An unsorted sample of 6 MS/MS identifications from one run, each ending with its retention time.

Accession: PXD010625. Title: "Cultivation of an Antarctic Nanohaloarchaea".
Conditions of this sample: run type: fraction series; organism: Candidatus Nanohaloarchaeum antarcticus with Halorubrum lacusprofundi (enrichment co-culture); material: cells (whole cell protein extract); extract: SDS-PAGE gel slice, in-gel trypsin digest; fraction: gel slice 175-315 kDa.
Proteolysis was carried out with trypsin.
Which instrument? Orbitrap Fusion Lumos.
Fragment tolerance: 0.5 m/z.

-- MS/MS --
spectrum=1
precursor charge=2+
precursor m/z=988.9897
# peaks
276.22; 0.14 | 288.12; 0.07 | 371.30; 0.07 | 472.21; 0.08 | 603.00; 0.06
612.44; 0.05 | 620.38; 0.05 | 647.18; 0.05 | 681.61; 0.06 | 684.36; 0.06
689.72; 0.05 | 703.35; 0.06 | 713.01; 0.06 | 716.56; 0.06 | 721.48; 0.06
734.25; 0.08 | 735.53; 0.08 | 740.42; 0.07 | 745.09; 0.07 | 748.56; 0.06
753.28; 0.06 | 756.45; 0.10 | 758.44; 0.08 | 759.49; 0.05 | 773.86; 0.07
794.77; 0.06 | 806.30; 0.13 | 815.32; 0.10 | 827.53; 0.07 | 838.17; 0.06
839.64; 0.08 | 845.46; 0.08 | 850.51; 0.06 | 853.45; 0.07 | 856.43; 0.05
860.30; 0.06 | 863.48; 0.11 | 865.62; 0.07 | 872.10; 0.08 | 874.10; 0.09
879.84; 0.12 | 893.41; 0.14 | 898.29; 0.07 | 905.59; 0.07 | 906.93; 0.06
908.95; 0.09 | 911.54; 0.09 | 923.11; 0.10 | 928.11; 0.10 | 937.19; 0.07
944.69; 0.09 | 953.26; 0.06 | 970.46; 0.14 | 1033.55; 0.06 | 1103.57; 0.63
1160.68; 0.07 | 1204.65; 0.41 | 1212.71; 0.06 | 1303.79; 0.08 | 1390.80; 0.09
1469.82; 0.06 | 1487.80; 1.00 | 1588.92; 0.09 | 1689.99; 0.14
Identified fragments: 1487.80 -> y14+, 1103.57 -> y10+, 1204.65 -> y11+, 893.41 -> y8+, 276.22 -> y2+, 1689.99 -> y16+, 806.30 -> y7+, 756.45 -> b7-NH3+, 1588.92 -> y15+, 1390.80 -> y13+, 1303.79 -> y12+, 472.21 -> b4-H2O+, 845.46 -> y16++, 371.30 -> b3-H2O+, 288.12 -> b2+, 1469.82 -> y14-H2O+, 603.00 -> y11++, 620.38 -> y6+, 856.43 -> b8-H2O+
Peptide call: WTTTPSVTPLSWSAADTR (very high, 99%)
Retention time: 36.0 min

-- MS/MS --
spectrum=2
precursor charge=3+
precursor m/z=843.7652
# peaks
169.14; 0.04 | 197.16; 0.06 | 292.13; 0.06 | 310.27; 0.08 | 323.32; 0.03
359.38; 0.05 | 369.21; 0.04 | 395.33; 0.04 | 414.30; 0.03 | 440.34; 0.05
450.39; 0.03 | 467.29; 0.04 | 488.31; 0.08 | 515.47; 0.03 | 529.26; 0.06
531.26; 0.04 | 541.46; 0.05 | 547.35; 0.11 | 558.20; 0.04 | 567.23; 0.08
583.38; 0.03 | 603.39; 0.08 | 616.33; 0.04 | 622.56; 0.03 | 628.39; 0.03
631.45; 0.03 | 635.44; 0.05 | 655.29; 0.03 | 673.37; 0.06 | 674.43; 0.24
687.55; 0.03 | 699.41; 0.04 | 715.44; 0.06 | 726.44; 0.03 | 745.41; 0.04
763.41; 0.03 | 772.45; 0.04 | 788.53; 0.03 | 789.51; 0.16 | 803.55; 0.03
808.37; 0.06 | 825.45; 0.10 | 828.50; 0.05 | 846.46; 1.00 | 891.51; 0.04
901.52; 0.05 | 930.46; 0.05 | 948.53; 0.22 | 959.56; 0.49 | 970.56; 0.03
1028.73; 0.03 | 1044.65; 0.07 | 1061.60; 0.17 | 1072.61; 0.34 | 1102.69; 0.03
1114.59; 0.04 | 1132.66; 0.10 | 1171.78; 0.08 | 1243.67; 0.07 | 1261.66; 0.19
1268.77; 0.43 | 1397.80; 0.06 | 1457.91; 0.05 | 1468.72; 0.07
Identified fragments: 846.46 -> y8+, 959.56 -> y9+, 1268.77 -> y12+, 1072.61 -> y10+, 674.43 -> y6+, 948.53 -> b9+, 1261.66 -> b12+, 1061.60 -> b10+, 789.51 -> y7+, 547.35 -> b5+, 1132.66 -> b11+, 1171.78 -> y11+, 488.31 -> y4+, 603.39 -> y5+, 1044.65 -> b10-NH3+, 1468.72 -> y14+, 1243.67 -> b12-H2O+, 529.26 -> b5-H2O+, 1397.80 -> y13+, 1457.91 -> b14+, 359.38 -> y3+, 930.46 -> b9-H2O+, 828.50 -> y8-H2O+, 699.41 -> y13++, 1114.59 -> b11-H2O+, 772.45 -> y7-NH3+, 616.33 -> b6-H2O+, 745.41 -> b7-H2O+, 891.51 -> b8+, 395.33 -> y7++, 763.41 -> b7+, 631.45 -> b12++
Peptide call: AAYQLSEQGIAEPVLLGDADEIAR (very high, 99%)
Retention time: 38.0 min

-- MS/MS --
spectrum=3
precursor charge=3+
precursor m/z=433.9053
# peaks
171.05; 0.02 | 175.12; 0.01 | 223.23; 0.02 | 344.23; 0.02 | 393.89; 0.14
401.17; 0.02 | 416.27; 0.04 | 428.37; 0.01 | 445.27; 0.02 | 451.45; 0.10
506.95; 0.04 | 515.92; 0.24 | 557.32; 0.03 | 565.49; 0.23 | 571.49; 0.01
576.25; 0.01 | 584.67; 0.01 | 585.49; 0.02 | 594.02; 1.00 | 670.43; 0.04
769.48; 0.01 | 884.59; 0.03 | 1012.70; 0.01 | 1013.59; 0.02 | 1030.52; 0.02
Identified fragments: 594.02 -> y10++, 515.92 -> y8++, 565.49 -> y9++, 393.89 -> y6++, 451.45 -> y7++, 670.43 -> y5-NH3+, 506.95 -> y8-H2O++, 557.32 -> y4-NH3+, 884.59 -> y7-NH3+, 1030.52 -> y8+, 1013.59 -> y8-NH3+, 171.05 -> b2+, 445.27 -> y3+, 175.12 -> y1+
Peptide call: LGVEDVLENRR (very high, 99%)
Retention time: 30.6 min

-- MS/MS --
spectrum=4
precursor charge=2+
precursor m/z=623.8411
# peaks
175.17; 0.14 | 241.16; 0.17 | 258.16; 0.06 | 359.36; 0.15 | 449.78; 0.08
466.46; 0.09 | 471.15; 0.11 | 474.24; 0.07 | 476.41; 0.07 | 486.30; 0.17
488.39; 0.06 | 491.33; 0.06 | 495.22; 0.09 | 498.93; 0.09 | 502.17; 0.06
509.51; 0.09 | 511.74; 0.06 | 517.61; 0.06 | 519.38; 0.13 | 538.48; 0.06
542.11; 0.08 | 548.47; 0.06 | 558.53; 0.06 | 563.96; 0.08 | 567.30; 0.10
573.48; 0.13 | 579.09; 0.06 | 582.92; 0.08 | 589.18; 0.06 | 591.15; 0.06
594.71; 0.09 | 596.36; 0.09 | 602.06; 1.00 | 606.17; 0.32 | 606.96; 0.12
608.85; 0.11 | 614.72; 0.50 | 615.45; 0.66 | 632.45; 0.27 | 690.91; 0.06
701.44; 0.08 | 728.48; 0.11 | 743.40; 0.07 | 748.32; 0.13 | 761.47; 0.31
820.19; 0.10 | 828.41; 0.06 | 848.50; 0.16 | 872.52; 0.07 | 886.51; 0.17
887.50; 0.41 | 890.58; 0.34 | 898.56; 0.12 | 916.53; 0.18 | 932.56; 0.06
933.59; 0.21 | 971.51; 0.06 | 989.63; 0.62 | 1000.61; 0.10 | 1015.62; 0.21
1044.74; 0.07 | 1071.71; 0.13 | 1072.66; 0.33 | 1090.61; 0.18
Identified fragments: 989.63 -> y9+, 614.72 -> precursor-H2O++, 890.58 -> y8+, 1072.66 -> b10+, 761.47 -> y7+, 632.45 -> y6+, 1015.62 -> b9+, 916.53 -> b8+, 486.30 -> b4+, 241.16 -> b2-NH3+, 175.17 -> y1+, 573.48 -> y10++, 519.38 -> y5+, 898.56 -> b8-H2O+, 728.48 -> b6+, 872.52 -> y8-H2O+, 743.40 -> y7-H2O+, 1044.74 -> a10+, 258.16 -> b2+, 971.51 -> y9-H2O+
Peptide call: TRVEEISTVGR (very high, 99%)
Retention time: 24.0 min

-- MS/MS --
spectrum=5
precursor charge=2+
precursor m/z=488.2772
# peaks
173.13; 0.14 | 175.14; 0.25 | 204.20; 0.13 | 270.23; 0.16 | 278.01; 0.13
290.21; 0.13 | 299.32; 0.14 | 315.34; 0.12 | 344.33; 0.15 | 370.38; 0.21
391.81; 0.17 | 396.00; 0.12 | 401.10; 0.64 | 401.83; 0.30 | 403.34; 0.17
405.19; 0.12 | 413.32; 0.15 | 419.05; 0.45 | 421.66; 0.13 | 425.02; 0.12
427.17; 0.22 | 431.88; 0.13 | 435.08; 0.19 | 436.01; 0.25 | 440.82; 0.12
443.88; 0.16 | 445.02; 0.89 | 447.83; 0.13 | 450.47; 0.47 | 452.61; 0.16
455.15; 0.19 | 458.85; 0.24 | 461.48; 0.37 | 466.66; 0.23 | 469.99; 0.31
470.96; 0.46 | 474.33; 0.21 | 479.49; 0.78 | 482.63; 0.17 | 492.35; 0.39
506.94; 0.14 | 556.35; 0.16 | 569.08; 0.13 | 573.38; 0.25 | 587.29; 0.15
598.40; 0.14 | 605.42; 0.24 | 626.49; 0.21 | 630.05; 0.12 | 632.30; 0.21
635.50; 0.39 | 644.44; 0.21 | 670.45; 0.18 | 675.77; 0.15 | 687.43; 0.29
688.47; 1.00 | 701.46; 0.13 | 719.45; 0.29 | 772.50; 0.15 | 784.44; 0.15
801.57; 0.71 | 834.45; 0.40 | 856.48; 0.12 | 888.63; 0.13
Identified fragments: 688.47 -> y6+, 445.02 -> y8++, 479.49 -> precursor-H2O++, 801.57 -> y7+, 175.14 -> b2+, 573.38 -> y5+, 644.44 -> b6+, 626.49 -> b6-H2O+, 670.45 -> y6-H2O+, 403.34 -> b4+, 270.23 -> b3-H2O+, 772.50 -> b7+, 888.63 -> y8+, 204.20 -> y2+
Peptide call: SSLDKLQGK (very high, 99%)
Retention time: 22.3 min

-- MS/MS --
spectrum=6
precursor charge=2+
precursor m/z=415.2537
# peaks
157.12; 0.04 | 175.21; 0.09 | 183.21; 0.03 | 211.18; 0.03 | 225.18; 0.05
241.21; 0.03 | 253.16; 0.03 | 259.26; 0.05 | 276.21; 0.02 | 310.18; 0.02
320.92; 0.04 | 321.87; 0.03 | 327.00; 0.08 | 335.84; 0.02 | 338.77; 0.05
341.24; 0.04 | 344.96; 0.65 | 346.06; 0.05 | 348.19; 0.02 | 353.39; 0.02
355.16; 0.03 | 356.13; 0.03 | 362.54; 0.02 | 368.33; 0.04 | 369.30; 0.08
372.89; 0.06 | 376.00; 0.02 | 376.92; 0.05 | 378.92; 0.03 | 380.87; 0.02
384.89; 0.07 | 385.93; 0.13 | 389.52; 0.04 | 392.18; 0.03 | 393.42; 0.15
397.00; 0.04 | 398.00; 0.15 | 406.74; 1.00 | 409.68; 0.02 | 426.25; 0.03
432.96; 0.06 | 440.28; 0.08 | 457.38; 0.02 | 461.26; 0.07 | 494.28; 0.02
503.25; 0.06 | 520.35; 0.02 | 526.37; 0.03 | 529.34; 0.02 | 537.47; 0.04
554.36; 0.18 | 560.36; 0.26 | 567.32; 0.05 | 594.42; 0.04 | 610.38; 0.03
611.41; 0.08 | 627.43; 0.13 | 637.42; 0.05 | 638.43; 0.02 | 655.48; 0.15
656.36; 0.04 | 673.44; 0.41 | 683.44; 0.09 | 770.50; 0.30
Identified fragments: 406.74 -> precursor-H2O++, 673.44 -> y6+, 560.36 -> y5+, 554.36 -> b5+, 655.48 -> b6+, 627.43 -> a6+, 175.21 -> y1+, 369.30 -> b3+, 440.28 -> b4+, 461.26 -> y4+, 637.42 -> b6-H2O+, 157.12 -> y1-H2O+, 341.24 -> a3+, 253.16 -> b2-NH3+, 276.21 -> y2+
Peptide call: RLVANTR (very high, 99%)
Retention time: 19.5 min